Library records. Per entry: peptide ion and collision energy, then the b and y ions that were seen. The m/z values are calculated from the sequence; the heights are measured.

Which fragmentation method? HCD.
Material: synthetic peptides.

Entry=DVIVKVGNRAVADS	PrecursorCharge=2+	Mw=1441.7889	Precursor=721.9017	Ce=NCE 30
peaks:
moz:106.050 relInt:11 ion:y1, moz:215.103 relInt:522 ion:b2,
moz:221.077 relInt:41 ion:y2, moz:292.114 relInt:29 ion:y3,
moz:328.187 relInt:999 ion:b3, moz:427.255 relInt:294 ion:b4,
moz:462.219 relInt:11 ion:y5, moz:491.296 relInt:28 ion:b9++,
moz:508.778 relInt:300 ion:y10++, moz:526.814 relInt:32 ion:b10++,
moz:555.350 relInt:45 ion:b5, moz:558.312 relInt:310 ion:y11++,
moz:576.348 relInt:177 ion:b11++, moz:611.867 relInt:104 ion:b12++,
moz:614.854 relInt:266 ion:y12++, moz:618.321 relInt:28 ion:y6,
moz:654.419 relInt:230 ion:b6, moz:664.388 relInt:111 ion:y13++,
moz:669.380 relInt:439 ion:b13++, moz:711.440 relInt:31 ion:b7,
moz:732.363 relInt:75 ion:y7, moz:789.385 relInt:690 ion:y8,
moz:888.453 relInt:728 ion:y9, moz:981.584 relInt:15 ion:b9,
moz:1016.548 relInt:612 ion:y10, moz:1052.621 relInt:18 ion:b10,
moz:1115.617 relInt:322 ion:y11, moz:1151.690 relInt:25 ion:b11,
moz:1228.701 relInt:53 ion:y12

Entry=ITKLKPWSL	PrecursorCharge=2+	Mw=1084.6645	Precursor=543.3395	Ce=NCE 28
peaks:
moz:132.102 relInt:134 ion:y1, moz:215.139 relInt:365 ion:b2,
moz:219.134 relInt:265 ion:y2, moz:343.234 relInt:143 ion:b3,
moz:405.213 relInt:28 ion:y3, moz:434.276 relInt:63 ion:b7++,
moz:436.274 relInt:769 ion:y7++, moz:456.318 relInt:194 ion:b4,
moz:477.792 relInt:237 ion:b8++, moz:486.797 relInt:999 ion:y8++,
moz:502.266 relInt:528 ion:y4, moz:584.413 relInt:121 ion:b5,
moz:630.361 relInt:313 ion:y5, moz:681.466 relInt:12 ion:b6,
moz:743.445 relInt:594 ion:y6, moz:867.545 relInt:162 ion:b7,
moz:871.540 relInt:815 ion:y7, moz:954.577 relInt:100 ion:b8,
moz:972.588 relInt:376 ion:y8

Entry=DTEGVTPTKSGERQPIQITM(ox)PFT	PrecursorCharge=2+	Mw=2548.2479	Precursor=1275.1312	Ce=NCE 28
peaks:
moz:217.082 relInt:23 ion:b2, moz:267.134 relInt:25 ion:y2,
moz:346.124 relInt:24 ion:b3, moz:364.187 relInt:486 ion:y3,
moz:403.146 relInt:191 ion:b4, moz:502.214 relInt:172 ion:b5,
moz:511.222 relInt:187 ion:y4, moz:603.262 relInt:253 ion:b6,
moz:612.270 relInt:86 ion:y5, moz:725.354 relInt:56 ion:y6,
moz:801.362 relInt:23 ion:b8, moz:848.929 relInt:34 ion:b16++,
moz:853.412 relInt:64 ion:y7, moz:912.958 relInt:131 ion:b17++,
moz:969.500 relInt:239 ion:b18++, moz:974.004 relInt:330 ion:y17++,
moz:1016.490 relInt:74 ion:b10, moz:1020.024 relInt:289 ion:b19++,
moz:1024.528 relInt:275 ion:y18++, moz:1063.549 relInt:74 ion:y9,
moz:1074.062 relInt:25 ion:y19++, moz:1093.542 relInt:999 ion:b20++,
moz:1102.573 relInt:296 ion:y20++, moz:1142.068 relInt:53 ion:b21++,
moz:1167.094 relInt:42 ion:y21++, moz:1202.554 relInt:30 ion:b12,
moz:1215.602 relInt:298 ion:b22++, moz:1217.618 relInt:270 ion:y22++,
moz:1347.709 relInt:42 ion:y11, moz:1358.655 relInt:29 ion:b13,
moz:1486.713 relInt:39 ion:b14

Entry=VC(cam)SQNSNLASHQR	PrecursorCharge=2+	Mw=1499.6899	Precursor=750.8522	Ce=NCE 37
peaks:
moz:260.106 relInt:502 ion:b2, moz:303.178 relInt:177 ion:y2,
moz:527.268 relInt:680 ion:y4, moz:598.306 relInt:999 ion:y5,
moz:711.390 relInt:286 ion:y6, moz:825.433 relInt:290 ion:y7,
moz:912.465 relInt:313 ion:y8, moz:1026.508 relInt:882 ion:y9,
moz:1241.598 relInt:509 ion:y11

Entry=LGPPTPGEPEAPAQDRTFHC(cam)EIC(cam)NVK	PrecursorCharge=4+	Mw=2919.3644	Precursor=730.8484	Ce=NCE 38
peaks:
moz:147.113 relInt:557 ion:y1, moz:171.113 relInt:601 ion:b2,
moz:246.181 relInt:277 ion:y2, moz:268.166 relInt:195 ion:b3,
moz:360.224 relInt:315 ion:y3, moz:520.255 relInt:764 ion:y4,
moz:530.239 relInt:50 ion:y8++, moz:625.626 relInt:331 ion:y15+++,
moz:633.339 relInt:405 ion:y5, moz:649.305 relInt:96 ion:y16+++,
moz:654.297 relInt:88 ion:y10++, moz:724.670 relInt:99 ion:y18+++,
moz:732.348 relInt:233 ion:y11++, moz:762.381 relInt:271 ion:y6,
moz:853.891 relInt:78 ion:y13++, moz:854.390 relInt:98 ion:b23+++,
moz:889.409 relInt:318 ion:y14++, moz:922.412 relInt:422 ion:y7,
moz:937.935 relInt:999 ion:y15++, moz:973.454 relInt:561 ion:y16++,
moz:1037.975 relInt:94 ion:y17++, moz:1059.471 relInt:215 ion:y8,
moz:1086.502 relInt:806 ion:y18++, moz:1179.534 relInt:155 ion:y20++,
moz:1463.688 relInt:79 ion:y11